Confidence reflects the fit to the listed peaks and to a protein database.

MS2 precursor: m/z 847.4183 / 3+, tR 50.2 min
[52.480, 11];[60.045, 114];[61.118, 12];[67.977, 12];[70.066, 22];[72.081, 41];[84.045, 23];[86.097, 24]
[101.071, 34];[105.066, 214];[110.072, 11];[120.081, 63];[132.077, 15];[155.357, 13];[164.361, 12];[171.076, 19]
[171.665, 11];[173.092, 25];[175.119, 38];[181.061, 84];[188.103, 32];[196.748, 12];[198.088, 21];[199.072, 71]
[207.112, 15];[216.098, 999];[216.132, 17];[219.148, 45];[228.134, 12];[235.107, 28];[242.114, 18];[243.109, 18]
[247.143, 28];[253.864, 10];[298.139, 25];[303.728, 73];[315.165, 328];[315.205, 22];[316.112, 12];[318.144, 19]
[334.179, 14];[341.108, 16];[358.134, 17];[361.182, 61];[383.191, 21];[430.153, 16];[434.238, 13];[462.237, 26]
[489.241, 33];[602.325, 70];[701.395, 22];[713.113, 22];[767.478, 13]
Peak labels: 175.119 y1 +R, 361.182 y3 +GE, 489.241 y4 +Q, 602.325 y5 +L, 701.395 y6 +V, 216.098 b2 +SQ, 315.165 b3 +V, 462.237 b4 +F, 198.088 b2-H2O, 199.072 b2-NH3, 298.139 b3-NH3, 60.045 a1, 188.103 a2, 434.238 a4, 173.092 int. TA, 207.112 int. FS-CO, 219.148 int. VF-CO, 228.134 int. QV, 235.107 int. FS, 243.109 int. NQ, 247.143 int. VF, 316.112 int. AED, 358.134 int. DNQ, 383.191 int. PAVD, 430.153 int. AEDN, 70.066 imm P, 72.081 imm V, 84.045 imm E-H2O, 86.097 imm L/I, 101.071 imm Q, 110.072 imm H, 120.081 imm F
Top hit: SQVFSTAEDNQPAVDIHVLQGER (0.90)
Formula: C108H170N32O39 | Theoretical neutral mass: 2539.2303 Da | Share of listed intensity explained: 78% | Bonds covered: 8 of 22 | Taxon: Fructobacillus tropaeoli | Neutral mass: 2539.233 Da | Stretches of unproven order: S1-Q2, S5-H17, G21-E22

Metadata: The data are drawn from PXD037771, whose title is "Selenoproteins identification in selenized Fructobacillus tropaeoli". Species sampled: Fructobacillus tropaeoli. Conditions of this sample: strain: CRL 2034; material: cell-free extract; medium: MRSf; time: 24 h growth; extract: size-exclusion chromatography selenium peak fraction, trypsin digest. Digestion enzyme: trypsin. The mass spectrometer used was Q Exactive HF, with HCD as the fragmentation method.